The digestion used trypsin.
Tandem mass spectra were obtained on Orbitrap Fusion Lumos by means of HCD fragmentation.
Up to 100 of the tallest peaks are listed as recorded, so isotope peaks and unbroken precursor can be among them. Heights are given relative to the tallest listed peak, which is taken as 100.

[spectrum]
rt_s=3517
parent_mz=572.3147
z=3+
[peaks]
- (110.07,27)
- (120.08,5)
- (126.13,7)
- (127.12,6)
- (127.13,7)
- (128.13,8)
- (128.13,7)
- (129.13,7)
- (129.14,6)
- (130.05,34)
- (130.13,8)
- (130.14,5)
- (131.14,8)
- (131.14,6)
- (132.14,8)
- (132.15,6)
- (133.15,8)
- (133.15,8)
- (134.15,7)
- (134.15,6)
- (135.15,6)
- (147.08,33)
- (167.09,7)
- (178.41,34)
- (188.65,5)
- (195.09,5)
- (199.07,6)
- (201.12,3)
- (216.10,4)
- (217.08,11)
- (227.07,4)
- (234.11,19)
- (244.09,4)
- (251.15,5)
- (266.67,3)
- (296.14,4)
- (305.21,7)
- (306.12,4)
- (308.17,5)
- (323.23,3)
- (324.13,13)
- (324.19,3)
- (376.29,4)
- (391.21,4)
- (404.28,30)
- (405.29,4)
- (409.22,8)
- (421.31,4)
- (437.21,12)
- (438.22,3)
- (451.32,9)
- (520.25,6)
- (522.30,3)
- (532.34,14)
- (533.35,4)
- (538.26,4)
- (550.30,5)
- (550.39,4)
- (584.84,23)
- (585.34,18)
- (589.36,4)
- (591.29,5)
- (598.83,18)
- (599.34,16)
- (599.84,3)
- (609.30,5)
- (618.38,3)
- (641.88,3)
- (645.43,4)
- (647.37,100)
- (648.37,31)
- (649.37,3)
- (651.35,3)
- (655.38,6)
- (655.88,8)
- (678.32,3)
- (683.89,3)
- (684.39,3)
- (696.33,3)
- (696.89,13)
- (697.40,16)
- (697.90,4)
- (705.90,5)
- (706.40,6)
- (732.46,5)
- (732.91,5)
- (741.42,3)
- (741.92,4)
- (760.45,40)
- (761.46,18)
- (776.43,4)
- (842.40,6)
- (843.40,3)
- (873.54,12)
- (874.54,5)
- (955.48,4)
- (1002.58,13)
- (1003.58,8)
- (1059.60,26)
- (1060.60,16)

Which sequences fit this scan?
{"[+304.2071]-VQDLIEGHLTASQ": "99%"}

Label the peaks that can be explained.
147.08 y1, 234.11 y2, 842.40 y8, 955.48 y9, 404.28 b1, 532.34 b2, 647.37 b3, 760.45 b4, 873.54 b5, 1002.58 b6, 1059.60 b7, 598.83 b8^2+, 655.38 b9^2+, 705.90 b10^2+, 741.42 b11^2+, 216.10 y2-H2O, 217.08 y2-NH3, 696.33 y7-NH3, 696.89 b10-H2O^2+, 376.29 a1, 732.46 a4, 167.09 GH-CO internal, 195.09 GH internal, 244.09 QD internal, 251.15 HL internal, 306.12 EGH-H2O internal, 308.17 GHL internal, 324.13 EGH internal, 409.22 GHLT internal, 437.21 IEGH internal, 110.07 Imm-H, 305.21 cleaved tag, 126.13 tag reporter, 127.12 tag reporter, 127.13 tag reporter, 128.13 tag reporter, 128.13 tag reporter, 129.13 tag reporter, 129.14 tag reporter, 130.13 tag reporter, 130.14 tag reporter, 131.14 tag reporter, 131.14 tag reporter, 132.14 tag reporter, 132.15 tag reporter, 133.15 tag reporter, 133.15 tag reporter, 134.15 tag reporter, 134.15 tag reporter, 135.15 tag reporter, 405.29 b1 iso1, 438.22 IEGH internal iso1, 533.35 b2 iso1, 599.34 b8^2+ iso1, 599.84 b8^2+ iso2, 648.37 b3 iso1, 649.37 b3 iso2, 655.88 b9^2+ iso1, 697.40 b10-H2O^2+ iso1, 697.90 b10-H2O^2+ iso2, 706.40 b10^2+ iso1, 741.92 b11^2+ iso1, 761.46 b4 iso1, 843.40 y8 iso1, 874.54 b5 iso1, 1003.58 b6 iso1, 1060.60 b7 iso1

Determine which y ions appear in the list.
y1, y2, y8 and y9.